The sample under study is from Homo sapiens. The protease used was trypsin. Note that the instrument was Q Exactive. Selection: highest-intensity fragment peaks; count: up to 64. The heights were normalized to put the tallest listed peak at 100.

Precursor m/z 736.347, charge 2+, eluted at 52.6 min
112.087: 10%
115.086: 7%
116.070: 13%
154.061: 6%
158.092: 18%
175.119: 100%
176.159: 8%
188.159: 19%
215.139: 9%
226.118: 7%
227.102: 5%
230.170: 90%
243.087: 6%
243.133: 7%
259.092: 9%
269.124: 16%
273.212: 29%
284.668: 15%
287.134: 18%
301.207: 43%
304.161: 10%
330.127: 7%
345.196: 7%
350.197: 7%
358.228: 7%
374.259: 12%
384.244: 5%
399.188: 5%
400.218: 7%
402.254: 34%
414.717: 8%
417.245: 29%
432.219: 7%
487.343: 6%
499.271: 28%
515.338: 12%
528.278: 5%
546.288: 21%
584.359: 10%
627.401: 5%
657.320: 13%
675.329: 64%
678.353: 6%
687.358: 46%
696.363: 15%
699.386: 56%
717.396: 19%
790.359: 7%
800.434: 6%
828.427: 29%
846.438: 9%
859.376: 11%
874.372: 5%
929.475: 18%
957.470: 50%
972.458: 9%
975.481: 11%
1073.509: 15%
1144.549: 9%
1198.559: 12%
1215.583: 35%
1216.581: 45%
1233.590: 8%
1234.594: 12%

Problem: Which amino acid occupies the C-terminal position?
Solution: R, that is, arginine.

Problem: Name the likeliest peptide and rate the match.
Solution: [TMT6plex]-ATIS[Phospho]DEEIER, 99%

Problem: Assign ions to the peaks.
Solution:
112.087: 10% [imm(R-NH3)]
115.086: 7% [unknown]
116.070: 13% [unknown]
154.061: 6% [unknown]
158.092: 18% [y_1-NH3]
175.119: 100% [y_1]
176.159: 8% [unknown]
188.159: 19% [unknown]
215.139: 9% [internal-TI]
226.118: 7% [unknown]
227.102: 5% [unknown]
230.170: 90% [whole tag]
243.087: 6% [unknown]
243.133: 7% [internal-EI]
259.092: 9% [internal-EE]
269.124: 16% [unknown]
273.212: 29% [a_1]
284.668: 15% [unknown]
287.134: 18% [y_2-NH3]
301.207: 43% [b_1]
304.161: 10% [y_2]
330.127: 7% [unknown]
345.196: 7% [unknown]
350.197: 7% [unknown]
358.228: 7% [unknown]
374.259: 12% [a_2]
384.244: 5% [b_2-H2O]
399.188: 5% [unknown]
400.218: 7% [y_3-NH3]
402.254: 34% [b_2]
414.717: 8% [unknown]
417.245: 29% [y_3]
432.219: 7% [unknown]
487.343: 6% [a_3]
499.271: 28% [unknown]
515.338: 12% [b_3]
528.278: 5% [y_4-H2O]
546.288: 21% [y_4]
584.359: 10% [b_4-H3PO4]
627.401: 5% [unknown]
657.320: 13% [y_5-H2O]
675.329: 64% [y_5]
678.353: 6% [unknown]
687.358: 46% [p-H3PO4++]
696.363: 15% [unknown]
699.386: 56% [b_5-H3PO4]
717.396: 19% [unknown]
790.359: 7% [y_6]
800.434: 6% [unknown]
828.427: 29% [b_6-H3PO4]
846.438: 9% [unknown]
859.376: 11% [y_7-H3PO4]
874.372: 5% [unknown]
929.475: 18% [unknown]
957.470: 50% [b_7-H3PO4]
972.458: 9% [y_8-H3PO4]
975.481: 11% [unknown]
1073.509: 15% [y_9-H3PO4]
1144.549: 9% [unknown]
1198.559: 12% [unknown]
1215.583: 35% [unknown]
1216.581: 45% [unknown]
1233.590: 8% [unknown]
1234.594: 12% [unknown]